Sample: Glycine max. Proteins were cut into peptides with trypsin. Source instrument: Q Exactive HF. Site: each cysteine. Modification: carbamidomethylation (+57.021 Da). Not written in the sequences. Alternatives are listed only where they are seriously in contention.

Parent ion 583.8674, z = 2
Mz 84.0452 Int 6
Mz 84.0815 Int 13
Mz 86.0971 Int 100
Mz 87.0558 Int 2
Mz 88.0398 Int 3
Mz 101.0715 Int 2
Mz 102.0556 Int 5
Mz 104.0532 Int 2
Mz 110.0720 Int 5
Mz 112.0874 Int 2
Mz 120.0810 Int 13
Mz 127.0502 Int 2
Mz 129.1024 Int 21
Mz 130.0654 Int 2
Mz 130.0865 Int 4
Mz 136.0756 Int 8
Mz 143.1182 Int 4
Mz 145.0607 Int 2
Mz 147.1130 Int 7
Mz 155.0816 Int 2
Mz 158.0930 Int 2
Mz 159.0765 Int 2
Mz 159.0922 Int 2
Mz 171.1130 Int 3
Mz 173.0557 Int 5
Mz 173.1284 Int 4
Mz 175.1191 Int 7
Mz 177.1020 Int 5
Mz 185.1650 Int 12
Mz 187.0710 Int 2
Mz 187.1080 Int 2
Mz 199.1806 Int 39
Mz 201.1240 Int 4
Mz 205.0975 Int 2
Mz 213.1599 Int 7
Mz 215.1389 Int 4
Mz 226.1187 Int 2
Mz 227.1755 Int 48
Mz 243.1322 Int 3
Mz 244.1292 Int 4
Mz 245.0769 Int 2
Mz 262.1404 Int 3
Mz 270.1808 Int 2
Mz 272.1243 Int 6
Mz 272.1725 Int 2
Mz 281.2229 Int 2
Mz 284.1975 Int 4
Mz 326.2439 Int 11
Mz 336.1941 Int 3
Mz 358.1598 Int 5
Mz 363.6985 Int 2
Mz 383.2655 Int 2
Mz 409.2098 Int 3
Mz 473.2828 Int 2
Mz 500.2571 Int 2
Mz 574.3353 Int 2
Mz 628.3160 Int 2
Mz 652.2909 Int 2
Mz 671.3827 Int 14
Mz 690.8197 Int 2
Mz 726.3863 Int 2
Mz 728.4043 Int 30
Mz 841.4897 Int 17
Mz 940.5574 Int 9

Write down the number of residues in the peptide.
Number of residues: 12.

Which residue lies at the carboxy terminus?
R = arginine.

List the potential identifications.
1. ILVLGPTGAIGR (99%)

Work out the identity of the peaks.
175.1191 is y1, 473.2828 is y5, 574.3353 is y6, 671.3827 is y7, 336.1941 is y7 2+, 728.4043 is y8, 841.4897 is y9, 940.5574 is y10, 227.1755 is b2, 326.2439 is b3, 158.0930 is y1-NH3, 199.1806 is a2, 143.1182 is int. LG-CO, 155.0816 is int. GP, 159.0765 is int. TG, 171.1130 is int. LG, 185.1650 is int. LV-CO, 213.1599 is int. LV, 270.1808 is int. VLG, 383.2655 is int. LVLG, 86.0971 is immonium L/I, 112.0874 is immonium R-NH3

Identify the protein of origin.
Isoflavone reductase (IFR4, K7LNG5), residues 7 to 18; it is shared, with other genes numbering 3.

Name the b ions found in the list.
b2 and b3.